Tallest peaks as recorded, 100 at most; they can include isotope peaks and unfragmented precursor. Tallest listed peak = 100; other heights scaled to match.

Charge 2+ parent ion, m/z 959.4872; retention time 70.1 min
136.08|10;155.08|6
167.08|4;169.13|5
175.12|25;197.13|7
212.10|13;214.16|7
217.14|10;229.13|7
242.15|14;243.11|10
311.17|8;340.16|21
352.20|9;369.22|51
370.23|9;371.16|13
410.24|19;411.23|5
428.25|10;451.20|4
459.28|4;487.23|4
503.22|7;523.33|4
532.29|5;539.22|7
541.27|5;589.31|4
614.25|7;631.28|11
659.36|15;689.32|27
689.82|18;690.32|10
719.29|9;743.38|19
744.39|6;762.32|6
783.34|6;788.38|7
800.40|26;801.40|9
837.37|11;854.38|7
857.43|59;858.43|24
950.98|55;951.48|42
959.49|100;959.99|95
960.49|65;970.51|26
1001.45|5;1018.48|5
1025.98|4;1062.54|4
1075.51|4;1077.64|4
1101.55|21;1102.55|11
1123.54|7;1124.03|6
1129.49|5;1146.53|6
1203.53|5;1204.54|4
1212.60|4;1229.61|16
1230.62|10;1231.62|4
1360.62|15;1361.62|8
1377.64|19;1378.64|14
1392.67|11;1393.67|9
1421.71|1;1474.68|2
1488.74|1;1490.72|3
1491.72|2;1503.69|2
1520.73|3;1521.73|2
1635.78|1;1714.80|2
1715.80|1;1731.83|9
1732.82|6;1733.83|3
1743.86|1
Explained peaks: 175.12 -> y1 +R; 459.28 -> y3 +QR; 659.36 -> y5 +AE; 1377.64 -> y11; 689.32 -> y11^2+; 1490.72 -> y12 +I; 242.15 -> b2 +QL; 428.25 -> b4 +SV; 1743.86 -> b15; 1360.62 -> y11-NH3; 311.17 -> b3-H2O; 410.24 -> b4-H2O; 523.33 -> b5-H2O; 214.16 -> a2; 950.98 -> p-NH3^2+; 959.49 -> p^2+; 719.29 -> int. PPMMFD; 689.82 -> y11^2+ M+1; 690.32 -> y11^2+ M+2; 951.48 -> p-NH3^2+ M+1; 959.99 -> p^2+ M+1; 960.49 -> p^2+ M+2; 1361.62 -> y11-NH3 M+1; 1378.64 -> y11 M+1; 1491.72 -> y12 M+1
Ranking:
- QLSVIPPMMFDAEQRR (good, 90%)
Theoretical neutral mass: 1916.9601 Da
Share of listed intensity explained: 49%
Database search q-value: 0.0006
Precursor neutral mass: 1916.960 Da
Residues the ladder does not order: Q1-L2, S3-V4, P6-D11, A12-E13, Q14-R15
Likely interfering peptide: MIQNQNAAFQPNQYQMLGGPGGYPPR/3 at m/z 959.79, with 369.22 -> y3; 487.23 -> b4; 589.31 -> y5; 743.38 -> y7; 857.43 -> y9; 970.51 -> y10; 1018.48 -> b9; 1101.55 -> y11; 1146.53 -> b10; 1229.61 -> y12; 1392.67 -> y13; 1520.73 -> y14; 1731.83 -> y16

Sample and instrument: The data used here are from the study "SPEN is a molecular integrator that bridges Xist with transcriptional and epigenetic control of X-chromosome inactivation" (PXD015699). The sample analysed here came from Mus musculus. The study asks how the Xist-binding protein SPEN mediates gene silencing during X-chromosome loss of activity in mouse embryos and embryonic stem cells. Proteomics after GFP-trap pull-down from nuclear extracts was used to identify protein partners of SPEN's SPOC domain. Conditions of this sample: material: nuclear extract; extract: GFP-trap immunoprecipitate. The digestion used trypsin. Spectra were recorded on Q Exactive HF-X using HCD fragmentation.